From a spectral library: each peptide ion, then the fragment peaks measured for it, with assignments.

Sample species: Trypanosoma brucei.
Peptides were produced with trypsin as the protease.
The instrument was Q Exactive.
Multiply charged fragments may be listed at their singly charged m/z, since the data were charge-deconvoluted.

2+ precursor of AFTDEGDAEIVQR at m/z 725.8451
1369.21 0.07 / 1232.56 0.36 "y_11" /
1132.54 0.07 / 1016.50 0.31 "y_9" /
998.48 0.08 "y_9-H2O" / 908.42 0.07 /
887.45 0.67 "y_8" / 830.45 0.13 "y_7" /
822.41 0.37 / 715.41 0.60 "y_6" /
663.32 0.08 / 659.34 0.45 /
560.28 1.00 / 515.33 0.09 "y_4" /
503.26 0.13 / 483.63 0.06 /
439.93 0.06 / 402.25 0.38 "y_3" /
327.13 0.06 / 289.16 0.07 /
270.18 0.06 / 244.16 0.10 /
240.13 0.06 / 219.11 0.27 "b_2" /
217.08 0.17 "TD internal" / 201.12 0.25 /
199.07 0.09 "TD-H2O internal" / 191.12 0.66 "a_2" /
186.09 0.07 / 175.47 0.05 /
175.12 0.48 "y_1" / 169.10 0.06 /
159.09 0.23 / 155.08 0.07 /
147.11 0.35 / 141.07 0.07 /
136.08 0.45 / 133.04 0.06 /
130.09 0.16 / 130.07 0.13 /
129.10 0.71 / 129.07 0.10 /
120.08 0.91 "imm(F)" / 110.07 0.43 /
102.06 0.10 "imm(E)" / 101.07 0.13 "imm(Q)"
Chance of being right: 0.99

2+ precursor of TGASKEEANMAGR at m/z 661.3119
1321.62 1.00 "prec" / 1303.61 0.13 /
1275.09 0.05 / 1239.60 0.06 /
1220.57 0.06 "y_12" / 1205.11 0.05 /
1201.88 0.06 / 1198.29 0.02 /
1186.27 0.05 / 1167.30 0.05 /
1163.55 0.07 "y_11" / 1155.30 0.06 /
1148.68 0.04 / 1131.29 0.06 /
1092.52 0.07 "y_10" / 1087.27 0.02 /
1080.75 0.05 / 1079.56 0.06 /
1074.50 0.03 "y_10-H2O" / 1070.28 0.03 /
1029.51 0.02 / 1021.34 0.01 /
1005.48 0.25 "y_9" / 976.78 0.02 /
877.38 0.58 "y_8" / 860.37 0.02 "y_8-NH3" /
859.38 0.04 "y_8-H2O" / 748.34 0.27 "y_7" /
732.32 0.03 / 730.33 0.02 "y_7-H2O" /
703.32 0.02 "b_7" / 695.43 0.02 /
672.32 0.03 / 630.79 0.06 /
619.30 0.15 "y_6" / 591.39 0.05 /
576.16 0.06 / 575.67 0.07 /
574.06 0.06 / 569.72 0.05 /
569.28 0.05 / 563.22 0.06 /
548.27 0.06 / 546.76 0.10 "y_10^2" /
543.80 0.06 / 520.66 0.04 /
518.45 0.04 / 497.53 0.03 /
490.19 0.03 / 463.61 0.02 /
461.88 0.03 / 453.09 0.02 /
434.22 0.03 "y_4" / 327.16 0.01 /
317.15 0.04 "b_4" / 303.18 0.04 "y_3" /
299.14 0.04 "b_4-H2O" / 289.15 0.02 "a_4" /
272.12 0.01 / 232.14 0.03 "y_2" /
230.11 0.09 "b_3" / 216.13 0.13 "SK internal" /
198.12 0.03 "SK-H2O internal" / 185.09 0.01 /
175.12 0.03 "y_1" / 159.08 0.13 "b_2" /
131.08 0.01 "a_2" / 129.10 0.22
Chance of being right: 0.99